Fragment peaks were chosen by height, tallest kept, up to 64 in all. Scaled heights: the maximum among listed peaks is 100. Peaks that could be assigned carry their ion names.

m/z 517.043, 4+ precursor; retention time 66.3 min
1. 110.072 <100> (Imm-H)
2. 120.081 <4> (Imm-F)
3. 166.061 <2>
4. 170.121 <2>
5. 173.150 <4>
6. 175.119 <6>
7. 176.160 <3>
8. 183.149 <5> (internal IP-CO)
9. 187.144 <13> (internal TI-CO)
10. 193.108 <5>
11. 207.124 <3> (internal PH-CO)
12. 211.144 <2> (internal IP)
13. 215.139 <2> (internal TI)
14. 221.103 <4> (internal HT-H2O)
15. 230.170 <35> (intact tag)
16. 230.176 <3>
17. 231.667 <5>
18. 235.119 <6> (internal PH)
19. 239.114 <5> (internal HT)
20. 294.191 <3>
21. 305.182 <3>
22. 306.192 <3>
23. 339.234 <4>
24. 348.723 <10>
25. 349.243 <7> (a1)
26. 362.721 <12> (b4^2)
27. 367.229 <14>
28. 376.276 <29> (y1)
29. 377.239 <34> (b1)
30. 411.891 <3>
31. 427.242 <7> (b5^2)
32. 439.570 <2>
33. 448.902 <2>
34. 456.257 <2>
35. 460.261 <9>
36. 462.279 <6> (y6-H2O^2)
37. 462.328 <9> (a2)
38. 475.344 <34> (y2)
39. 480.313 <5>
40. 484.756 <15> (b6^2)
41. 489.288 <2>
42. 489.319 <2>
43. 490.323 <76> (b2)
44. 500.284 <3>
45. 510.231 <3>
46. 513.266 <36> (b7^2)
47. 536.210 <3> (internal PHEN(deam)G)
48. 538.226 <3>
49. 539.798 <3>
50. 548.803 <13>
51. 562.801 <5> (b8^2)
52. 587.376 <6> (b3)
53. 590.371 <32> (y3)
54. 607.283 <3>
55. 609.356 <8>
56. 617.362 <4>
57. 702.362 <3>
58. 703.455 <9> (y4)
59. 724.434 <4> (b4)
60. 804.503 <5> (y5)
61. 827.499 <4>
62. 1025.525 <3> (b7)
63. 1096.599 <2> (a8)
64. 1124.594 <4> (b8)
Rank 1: (tmt)-FIPHEN(deam)GVHTIDVK(tmt) (98%)
Modifications: a TMT 6/10/11-plex tag on the N-terminus, deamidation on N6 and a TMT 6/10/11-plex tag on K14 | Molecular formula: C89[13C]8H151N21[15N]2O26 | Explained intensity: 79% | Bonds covered: 13 of 13 | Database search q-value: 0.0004 | Protein: Filamin-B (FLNB, O75369) | Protein positions: 2347-2360 | Organism: Homo sapiens | Precursor neutral mass: 2064.143 Da | Order not shown by the fragments: none

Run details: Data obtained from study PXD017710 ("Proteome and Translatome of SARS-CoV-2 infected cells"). Sample species: Homo sapiens. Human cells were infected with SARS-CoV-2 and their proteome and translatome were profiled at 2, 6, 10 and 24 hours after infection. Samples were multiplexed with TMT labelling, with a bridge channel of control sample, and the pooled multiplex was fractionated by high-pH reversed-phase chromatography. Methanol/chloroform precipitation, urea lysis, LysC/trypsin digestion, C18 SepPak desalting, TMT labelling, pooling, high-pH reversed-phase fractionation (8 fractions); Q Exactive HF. Recorded for this sample: run type: fraction series; material: cells; fraction: 4. Digestion of the proteins employed trypsin. Spectra were acquired by HCD fragmentation; the instrument was Q Exactive HF.